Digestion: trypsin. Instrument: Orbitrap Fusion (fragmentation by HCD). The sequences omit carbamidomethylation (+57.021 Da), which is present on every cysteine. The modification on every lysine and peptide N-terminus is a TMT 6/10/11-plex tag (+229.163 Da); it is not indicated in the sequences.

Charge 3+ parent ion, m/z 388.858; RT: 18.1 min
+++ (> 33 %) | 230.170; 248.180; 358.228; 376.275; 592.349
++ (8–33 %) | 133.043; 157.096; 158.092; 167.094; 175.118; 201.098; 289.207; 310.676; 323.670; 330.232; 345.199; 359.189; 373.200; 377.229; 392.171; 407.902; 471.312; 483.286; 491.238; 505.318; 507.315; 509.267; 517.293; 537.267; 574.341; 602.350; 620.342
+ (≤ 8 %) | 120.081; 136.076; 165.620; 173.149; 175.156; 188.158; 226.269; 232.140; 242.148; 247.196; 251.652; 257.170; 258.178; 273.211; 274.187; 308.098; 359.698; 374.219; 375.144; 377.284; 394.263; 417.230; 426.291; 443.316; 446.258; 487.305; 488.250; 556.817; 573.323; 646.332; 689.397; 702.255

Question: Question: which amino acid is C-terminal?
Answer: Arginine, symbol R.

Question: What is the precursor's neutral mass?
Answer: (m/z − 1.00728) × 3 = 1163.552 Da.

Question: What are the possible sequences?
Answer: FCHVCGR
Probability correct: 98%
Alternatives: -

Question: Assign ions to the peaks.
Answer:
ion	m/z
immonium F	120.081
immonium C(cam)	133.043
y(1)-NH3+	158.092
y(1)+	175.118
cleaved tag	230.170
y(2)+	232.140
y(3)-NH3+	375.144
y(3)+	392.171
y(4)+	491.238
a(2)+	509.267
b(2)+	537.267
a(3)+	646.332

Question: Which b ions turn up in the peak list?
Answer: b2.

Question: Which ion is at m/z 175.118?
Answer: The ion observed at m/z 175.118 is y(1)+. It represents the last residue (R), charge 1+.

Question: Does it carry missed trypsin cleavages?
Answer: No site was missed.